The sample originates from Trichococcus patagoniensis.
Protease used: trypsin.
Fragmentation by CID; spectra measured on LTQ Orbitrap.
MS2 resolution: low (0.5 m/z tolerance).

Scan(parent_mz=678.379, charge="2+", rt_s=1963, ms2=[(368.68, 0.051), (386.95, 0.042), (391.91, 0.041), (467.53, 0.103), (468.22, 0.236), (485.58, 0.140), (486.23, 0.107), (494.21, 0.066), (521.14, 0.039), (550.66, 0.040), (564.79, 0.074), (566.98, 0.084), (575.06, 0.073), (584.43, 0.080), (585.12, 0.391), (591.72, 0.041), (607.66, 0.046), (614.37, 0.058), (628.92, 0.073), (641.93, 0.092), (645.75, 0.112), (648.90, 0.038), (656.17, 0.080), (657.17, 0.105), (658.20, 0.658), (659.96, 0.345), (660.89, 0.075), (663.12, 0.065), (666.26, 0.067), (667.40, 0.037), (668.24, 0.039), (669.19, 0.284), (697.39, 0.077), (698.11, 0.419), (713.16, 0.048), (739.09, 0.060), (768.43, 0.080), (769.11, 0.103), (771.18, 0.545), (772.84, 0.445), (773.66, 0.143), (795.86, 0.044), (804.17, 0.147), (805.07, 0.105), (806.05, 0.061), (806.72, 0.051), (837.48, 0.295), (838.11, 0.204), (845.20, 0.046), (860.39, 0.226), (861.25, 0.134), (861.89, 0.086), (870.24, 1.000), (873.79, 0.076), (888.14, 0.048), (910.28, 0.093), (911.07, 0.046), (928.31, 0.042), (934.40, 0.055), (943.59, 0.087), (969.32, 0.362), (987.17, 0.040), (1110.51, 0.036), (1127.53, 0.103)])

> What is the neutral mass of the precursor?
It is 1354.743 Da, since (m/z − 1.00728) × 2 gives that value.

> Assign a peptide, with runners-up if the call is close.
DIGTVVLPDAEVK
Confidence: confident

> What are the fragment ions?
* 658.20 = y6
* 771.18 = y7
* 870.24 = y8
* 969.32 = y9
* 1127.53 = y11
* 386.95 = b4
* 486.23 = b5
* 585.12 = b6
* 698.11 = b7
* 910.28 = b9
* 468.22 = b5-H2O
* 566.98 = b6-H2O
* 669.19 = p-H2O++

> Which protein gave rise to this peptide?
Cytidylate kinase (cmk, A0A2T5ILL2), residues 131 to 143.

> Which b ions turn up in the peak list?
b4, b5, b6, b7 and b9.

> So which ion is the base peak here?
m/z 870.24, ion y8, the last 8 residues (VLPDAEVK), charge 1+.

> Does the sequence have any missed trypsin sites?
None.